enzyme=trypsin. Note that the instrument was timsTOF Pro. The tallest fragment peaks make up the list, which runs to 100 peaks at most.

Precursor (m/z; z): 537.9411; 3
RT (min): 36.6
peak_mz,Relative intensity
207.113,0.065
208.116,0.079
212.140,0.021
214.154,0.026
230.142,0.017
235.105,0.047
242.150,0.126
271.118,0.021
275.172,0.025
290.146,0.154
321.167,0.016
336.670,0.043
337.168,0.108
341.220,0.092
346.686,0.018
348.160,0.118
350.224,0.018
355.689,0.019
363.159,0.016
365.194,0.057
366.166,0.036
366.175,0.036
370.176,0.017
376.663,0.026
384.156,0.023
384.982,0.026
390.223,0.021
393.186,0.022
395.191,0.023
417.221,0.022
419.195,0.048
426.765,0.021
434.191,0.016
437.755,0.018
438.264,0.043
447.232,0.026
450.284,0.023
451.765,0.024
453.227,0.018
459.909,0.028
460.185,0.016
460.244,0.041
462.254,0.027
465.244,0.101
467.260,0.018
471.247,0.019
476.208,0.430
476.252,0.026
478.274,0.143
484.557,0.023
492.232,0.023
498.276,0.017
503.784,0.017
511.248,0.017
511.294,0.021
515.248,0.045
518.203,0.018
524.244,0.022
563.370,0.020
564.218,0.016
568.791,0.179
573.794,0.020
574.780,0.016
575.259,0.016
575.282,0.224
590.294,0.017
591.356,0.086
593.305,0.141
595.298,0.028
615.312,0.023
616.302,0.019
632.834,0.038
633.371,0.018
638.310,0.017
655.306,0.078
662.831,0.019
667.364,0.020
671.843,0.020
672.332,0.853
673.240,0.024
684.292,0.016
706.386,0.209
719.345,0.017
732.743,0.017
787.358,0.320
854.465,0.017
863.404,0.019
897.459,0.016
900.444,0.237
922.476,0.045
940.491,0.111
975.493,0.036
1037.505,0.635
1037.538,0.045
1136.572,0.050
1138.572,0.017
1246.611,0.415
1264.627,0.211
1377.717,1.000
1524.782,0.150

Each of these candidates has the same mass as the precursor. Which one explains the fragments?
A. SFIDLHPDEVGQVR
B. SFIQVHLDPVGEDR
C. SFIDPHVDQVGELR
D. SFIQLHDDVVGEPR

B.

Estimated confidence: 99%
Assigned peaks:
207.11	a2
214.15	IQ-CO internal
235.11	b2
242.15	IQ internal
290.15	y2
336.67	y6^2
341.22	IQV internal
365.19	QVH internal
366.18	HLD internal
419.20	y3
459.91	y12^3
460.24	y12^3+i
465.24	VHLD internal
476.21	y4
476.25	b4
478.27	IQVH internal
568.79	y10^2
575.28	y5
655.31	y6-NH3
672.33	y6
787.36	y7
900.44	y8
922.48	b8-H2O
940.49	b8
1037.51	y9
1037.54	b9
1136.57	y10
1246.61	y11-H2O
1264.63	y11
1377.72	y12
1524.78	y13